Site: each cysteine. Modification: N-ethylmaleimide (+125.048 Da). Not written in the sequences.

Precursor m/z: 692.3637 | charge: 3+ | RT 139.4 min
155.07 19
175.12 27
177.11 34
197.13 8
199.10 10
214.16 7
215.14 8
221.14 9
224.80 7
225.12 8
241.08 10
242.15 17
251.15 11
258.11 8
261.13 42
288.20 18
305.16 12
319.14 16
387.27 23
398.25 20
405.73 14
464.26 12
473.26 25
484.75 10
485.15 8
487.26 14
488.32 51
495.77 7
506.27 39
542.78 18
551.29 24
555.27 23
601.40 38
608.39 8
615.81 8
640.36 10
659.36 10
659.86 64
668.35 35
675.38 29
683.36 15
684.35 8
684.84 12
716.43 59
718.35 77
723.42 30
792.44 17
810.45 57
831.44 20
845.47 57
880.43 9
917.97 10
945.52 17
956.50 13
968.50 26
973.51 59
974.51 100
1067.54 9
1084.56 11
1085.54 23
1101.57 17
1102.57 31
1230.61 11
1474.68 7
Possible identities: {"LQRPLDSYQEEDLTVLR": "99%"}
Formula: C90H147N25O31 | Precursor error: -0.1 ppm | Intensity explained: 54% | Bonds covered: 14 of 16 | Neutral mass: 2074.069 Da | Order taken from the database: L1-Q2, P4-L5
Interpreted peaks:
y1 175.12
internal LT-H2O 197.13
a2 214.16
internal LT 215.14
b2-NH3 225.12
b2 242.15
internal QE 258.11
y2 288.20
y3 387.27
b3 398.25
b7++ 405.73
b8++ 487.26
y4 488.32
b9++ 551.29
y5 601.40
b5 608.39
b10++ 615.81
y6 716.43
b6 723.42
b7-H2O 792.44
b7 810.45
y7 845.47
a8 945.52
b8 973.51
y8 974.51
y9-NH3 1085.54
b9 1101.57
y9 1102.57
b10 1230.61
b12 1474.68
Probable co-eluting peptide: FNGVHIPDSPFR [z=2] - b3 319.14, y4 506.27, b5 555.27, b6 668.35, y6 718.35, y7 831.44, b8 880.43, y8 968.50

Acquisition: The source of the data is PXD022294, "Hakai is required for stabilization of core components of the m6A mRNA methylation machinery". Taxon: Drosophila melanogaster. Sample details: strain: S2R+; material: cells; genotype: control knockdown (lacZ dsRNA). enzyme=trypsin. Instrument = Q Exactive Plus; fragmentation = HCD.